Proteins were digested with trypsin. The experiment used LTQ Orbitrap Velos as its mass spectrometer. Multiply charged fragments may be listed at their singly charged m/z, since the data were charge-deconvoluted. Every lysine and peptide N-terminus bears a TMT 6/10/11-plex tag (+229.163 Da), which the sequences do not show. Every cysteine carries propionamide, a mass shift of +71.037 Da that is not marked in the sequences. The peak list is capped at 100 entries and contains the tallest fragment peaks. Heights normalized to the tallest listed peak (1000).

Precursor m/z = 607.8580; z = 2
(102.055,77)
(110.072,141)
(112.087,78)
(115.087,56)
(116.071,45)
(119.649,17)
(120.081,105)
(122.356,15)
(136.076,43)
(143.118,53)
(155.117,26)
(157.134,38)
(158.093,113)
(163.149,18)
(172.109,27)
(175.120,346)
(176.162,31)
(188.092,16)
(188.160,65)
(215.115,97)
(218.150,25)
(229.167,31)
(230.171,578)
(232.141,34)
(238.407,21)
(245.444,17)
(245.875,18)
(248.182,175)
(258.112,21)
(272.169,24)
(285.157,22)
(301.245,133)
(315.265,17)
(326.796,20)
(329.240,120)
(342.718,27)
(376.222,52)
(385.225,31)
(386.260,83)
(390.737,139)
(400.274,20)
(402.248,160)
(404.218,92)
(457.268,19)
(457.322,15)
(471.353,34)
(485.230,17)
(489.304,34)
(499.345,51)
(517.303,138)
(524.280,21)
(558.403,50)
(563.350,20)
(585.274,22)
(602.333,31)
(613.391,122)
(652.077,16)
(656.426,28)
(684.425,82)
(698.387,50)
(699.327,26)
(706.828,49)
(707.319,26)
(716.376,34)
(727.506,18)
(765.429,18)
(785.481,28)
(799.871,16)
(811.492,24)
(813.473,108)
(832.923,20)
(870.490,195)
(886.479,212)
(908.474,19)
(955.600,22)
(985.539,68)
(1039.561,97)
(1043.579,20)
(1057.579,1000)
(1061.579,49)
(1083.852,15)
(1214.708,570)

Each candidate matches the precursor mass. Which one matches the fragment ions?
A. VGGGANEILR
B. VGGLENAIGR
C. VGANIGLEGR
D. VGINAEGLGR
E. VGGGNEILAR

D.

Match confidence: 0.99
Ion assignments: 102.06 [Imm-E], 112.09 [Imm-R-17], 158.09 [y1-17], 175.12 [y1], 215.12 [y2-17], 230.17 [cleaved tag], 232.14 [y2], 285.16 [internal-GIN], 301.25 [a1], 329.24 [b1], 385.23 [y4-17], 386.26 [b2], 402.25 [y4], 471.35 [a3], 499.35 [b3], 602.33 [y6], 613.39 [b4], 684.43 [b5], 716.38 [y7], 813.47 [b6], 870.49 [b7], 886.48 [y9], 1214.71 [p]